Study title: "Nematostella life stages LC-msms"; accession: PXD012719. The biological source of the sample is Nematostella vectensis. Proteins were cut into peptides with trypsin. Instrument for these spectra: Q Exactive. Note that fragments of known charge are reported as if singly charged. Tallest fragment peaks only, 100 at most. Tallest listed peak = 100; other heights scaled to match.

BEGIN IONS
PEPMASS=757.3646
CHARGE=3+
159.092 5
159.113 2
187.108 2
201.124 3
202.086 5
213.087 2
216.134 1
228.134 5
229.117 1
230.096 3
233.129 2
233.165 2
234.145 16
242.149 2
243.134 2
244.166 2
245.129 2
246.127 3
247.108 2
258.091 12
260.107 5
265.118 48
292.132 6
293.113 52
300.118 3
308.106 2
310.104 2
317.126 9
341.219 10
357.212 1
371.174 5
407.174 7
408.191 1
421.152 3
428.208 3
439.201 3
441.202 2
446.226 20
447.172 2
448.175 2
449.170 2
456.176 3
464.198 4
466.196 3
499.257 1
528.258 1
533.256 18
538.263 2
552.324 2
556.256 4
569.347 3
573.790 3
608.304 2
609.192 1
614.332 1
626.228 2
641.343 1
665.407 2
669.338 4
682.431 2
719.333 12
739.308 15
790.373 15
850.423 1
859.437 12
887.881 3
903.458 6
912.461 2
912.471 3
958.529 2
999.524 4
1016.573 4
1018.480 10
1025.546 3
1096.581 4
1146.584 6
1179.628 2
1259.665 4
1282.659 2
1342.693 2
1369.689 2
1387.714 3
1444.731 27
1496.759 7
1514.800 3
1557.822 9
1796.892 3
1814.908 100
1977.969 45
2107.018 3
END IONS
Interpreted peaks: 234.145 -> y2 +SK; 446.226 -> y4 +PD; 533.256 -> y5 +S; 719.333 -> y6 +W; 790.373 -> y7 +A; 903.458 -> y8 +I; 1018.480 -> y9 +D; 1146.584 -> y10 +K; 573.790 -> y10 2+; 1259.665 -> y11 +I; 1387.714 -> y13 +GA; 1444.731 -> y14 +G; 1557.822 -> y15 +I; 859.437 -> y16 2+ +C[Carbamidomethyl]; 1814.908 -> y17 +P; 1977.969 -> y18 +Y; 2107.018 -> y19 +E; 293.113 -> b2 +YE; 456.176 -> b3 +Y; 216.134 -> y2-H2O; 428.208 -> y4-H2O; 850.423 -> y16-H2O 2+; 1796.892 -> y17-H2O; 265.118 -> a2; 201.124 -> DI-CO internal; 213.087 -> PD internal; 228.134 -> IGG internal; 229.117 -> DI internal; 230.096 -> PC[Carbamidomethyl]-CO internal; 242.149 -> GAI internal; 258.091 -> PC[Carbamidomethyl] internal; 300.118 -> SPD internal; 357.212 -> IKD internal; 371.174 -> PC[Carbamidomethyl]I internal; 421.152 -> YPC[Carbamidomethyl] internal; 556.256 -> PC[Carbamidomethyl]IGGA internal; 159.092 -> W immonium
Peptide: YEYPC[Carbamidomethyl]IGGAIKDIAWSPDSK
Conf.: almost certain
Mods: carbamidomethylation on C5
Calculated monoisotopic mass: 2269.0725 Da
Error: -0.2 ppm
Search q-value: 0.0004
Source protein: Actin-interacting protein 1 (NEMVEDRAFT_v1g164461, A7RZB4)
Residues: 96-115
Observed mass: 2269.072 Da